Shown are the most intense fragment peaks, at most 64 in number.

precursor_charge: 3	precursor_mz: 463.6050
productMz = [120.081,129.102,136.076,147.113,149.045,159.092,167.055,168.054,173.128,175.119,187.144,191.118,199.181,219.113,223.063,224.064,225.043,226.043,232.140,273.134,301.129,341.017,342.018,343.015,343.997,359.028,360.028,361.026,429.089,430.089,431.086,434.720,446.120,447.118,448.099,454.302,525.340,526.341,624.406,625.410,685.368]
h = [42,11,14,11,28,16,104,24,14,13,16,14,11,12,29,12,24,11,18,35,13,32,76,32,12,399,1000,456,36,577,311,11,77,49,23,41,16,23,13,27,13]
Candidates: {"FAQLGTQK(gg)LLR": 0.60}
Measured neutral mass: 1387.793 Da
Peak annotations:
immonium F	120.081
y1	175.119
a2	191.118
b2	219.113
y4-H2O	625.410

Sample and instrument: The sample derives from Phaffia rhodozyma. The sample: strain: CBS 6938; material: cells; time: 12 h culture; extract: K-ε-GG ubiquitin remnant peptide enrichment. Protein digestion was performed with trypsin. Instrument used: Q Exactive HF-X. Fragmentation used: HCD.